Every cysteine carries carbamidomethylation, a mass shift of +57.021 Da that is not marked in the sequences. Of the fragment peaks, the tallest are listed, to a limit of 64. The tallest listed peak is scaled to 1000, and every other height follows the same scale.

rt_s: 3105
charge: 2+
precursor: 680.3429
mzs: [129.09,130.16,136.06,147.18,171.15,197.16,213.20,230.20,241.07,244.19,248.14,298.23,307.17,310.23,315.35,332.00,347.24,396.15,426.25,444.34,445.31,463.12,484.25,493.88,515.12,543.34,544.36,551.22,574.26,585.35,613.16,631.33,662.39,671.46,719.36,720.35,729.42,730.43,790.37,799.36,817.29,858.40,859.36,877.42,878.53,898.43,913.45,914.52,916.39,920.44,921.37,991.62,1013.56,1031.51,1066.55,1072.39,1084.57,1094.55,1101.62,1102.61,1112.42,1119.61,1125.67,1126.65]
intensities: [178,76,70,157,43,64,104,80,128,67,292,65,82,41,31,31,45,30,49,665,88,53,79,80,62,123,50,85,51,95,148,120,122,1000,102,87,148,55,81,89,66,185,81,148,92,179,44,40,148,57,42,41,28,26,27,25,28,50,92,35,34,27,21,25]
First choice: [+42.0106]-SEDKEWVPVTK [probable, 90%]
Mods: acetylation on the N-terminus | Formula: C61H94N14O21 | Calculated mass: 1358.6718 Da | Error: -0.4 ppm | Bond coverage: 9 of 10 | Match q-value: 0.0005 | Protein match: Small ribosomal subunit protein uS5 (rps2, Q6NWC3) | Position in protein: 41-51 | Taxon: Danio rerio | Order not shown by the fragments: S1-E2
Fragment assignments:
| m/z | ion |
|---|---|
| 129.09 | y1-H2O |
| 147.18 | y1 |
| 230.20 | y2-H2O |
| 241.07 | b2-H2O |
| 248.14 | y2 |
| 347.24 | y3 |
| 426.25 | y4-H2O |
| 444.34 | y4 |
| 445.31 | y4 M+1 |
| 484.25 | b4-H2O |
| 493.88 | y8²⁺ |
| 543.34 | y5 |
| 544.36 | y5 M+1 |
| 551.22 | y9²⁺ |
| 613.16 | b5-H2O |
| 631.33 | b5 |
| 671.46 | parent-H2O²⁺ |
| 729.42 | y6 |
| 730.43 | y6 M+1 |
| 799.36 | b6-H2O |
| 817.29 | b6 |
| 858.40 | y7 |
| 859.36 | y7 M+1 |
| 898.43 | b7-H2O |
| 916.39 | b7 |
| 1013.56 | b8 |
| 1094.55 | b9-H2O |
| 1101.62 | y9 |
| 1102.61 | y9 M+1 |
| 1112.42 | b9 |

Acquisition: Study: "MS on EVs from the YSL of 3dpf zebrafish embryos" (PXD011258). The sample originates from Danio rerio. The sample: material: extracellular vesicles. enzyme=trypsin. For these measurements the instrument was LTQ Orbitrap and fragmentation was done by HCD. Fragment masses are of low resolution, good to about 0.5 m/z.